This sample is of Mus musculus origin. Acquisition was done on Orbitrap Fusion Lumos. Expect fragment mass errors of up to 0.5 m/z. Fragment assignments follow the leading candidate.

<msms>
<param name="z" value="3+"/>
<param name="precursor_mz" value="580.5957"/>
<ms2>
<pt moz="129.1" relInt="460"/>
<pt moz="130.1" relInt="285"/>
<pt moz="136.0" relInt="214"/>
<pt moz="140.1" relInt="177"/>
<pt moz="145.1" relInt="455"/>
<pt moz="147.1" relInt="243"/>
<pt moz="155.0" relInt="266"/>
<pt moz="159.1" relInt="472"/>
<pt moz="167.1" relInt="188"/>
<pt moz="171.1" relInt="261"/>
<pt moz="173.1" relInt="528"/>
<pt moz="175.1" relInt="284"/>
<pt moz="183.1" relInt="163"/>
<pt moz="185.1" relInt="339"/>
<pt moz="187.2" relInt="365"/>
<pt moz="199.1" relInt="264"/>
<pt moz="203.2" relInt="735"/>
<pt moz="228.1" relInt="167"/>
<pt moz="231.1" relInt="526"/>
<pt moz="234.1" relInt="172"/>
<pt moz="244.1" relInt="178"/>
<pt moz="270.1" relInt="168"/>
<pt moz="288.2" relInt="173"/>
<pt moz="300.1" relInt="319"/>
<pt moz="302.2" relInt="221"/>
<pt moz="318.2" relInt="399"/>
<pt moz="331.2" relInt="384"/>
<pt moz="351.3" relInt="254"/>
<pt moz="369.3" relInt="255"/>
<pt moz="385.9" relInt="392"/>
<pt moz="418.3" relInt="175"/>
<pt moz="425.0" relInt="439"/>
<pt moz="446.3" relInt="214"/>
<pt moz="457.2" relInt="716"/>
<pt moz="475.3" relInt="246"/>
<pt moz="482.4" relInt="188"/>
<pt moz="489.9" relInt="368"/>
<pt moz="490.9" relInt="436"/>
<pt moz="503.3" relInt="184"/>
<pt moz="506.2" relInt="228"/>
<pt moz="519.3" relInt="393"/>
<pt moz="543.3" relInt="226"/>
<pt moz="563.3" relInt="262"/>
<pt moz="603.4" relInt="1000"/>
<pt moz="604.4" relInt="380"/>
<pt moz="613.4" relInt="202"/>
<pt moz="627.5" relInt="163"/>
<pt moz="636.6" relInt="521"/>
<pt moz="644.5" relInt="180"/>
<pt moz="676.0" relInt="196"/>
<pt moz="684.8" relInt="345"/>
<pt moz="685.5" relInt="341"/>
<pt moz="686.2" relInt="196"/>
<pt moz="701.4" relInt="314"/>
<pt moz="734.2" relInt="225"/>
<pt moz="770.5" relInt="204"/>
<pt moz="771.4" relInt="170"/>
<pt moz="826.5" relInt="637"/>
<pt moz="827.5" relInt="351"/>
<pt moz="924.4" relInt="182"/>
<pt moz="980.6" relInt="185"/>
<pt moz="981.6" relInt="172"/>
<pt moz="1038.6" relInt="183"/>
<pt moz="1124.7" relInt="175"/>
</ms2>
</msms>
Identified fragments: 147.1 [y1 +K]; 234.1 [y2 +S]; 331.2 [y3 +P]; 418.3 [y4 +S]; 475.3 [y5 +G]; 701.4 [y7 +PE]; 351.3 [y7++]; 231.1 [b2 +TE]; 318.2 [b3 +S]; 129.1 [y1-H2O]; 385.9 [y8-H3PO4++]; 482.4 [y9-H2O++]; 519.3 [y11-H3PO4++]; 300.1 [b3-H2O]; 1038.6 [b11-H3PO4]; 203.2 [a2]; 490.9 [y10-H3PO4++ or y9++]
Peptide call: TESVTSGPLS(ph)PEGSPSK, good
Mods: phosphorylation on S10; Calculated monoisotopic mass: 1738.7662 Da; Mass error: -0.6 ppm; Protein match: Beta-adducin (Add2, Q9QYB8); Residues: 683-699; Measured neutral mass: 1738.765 Da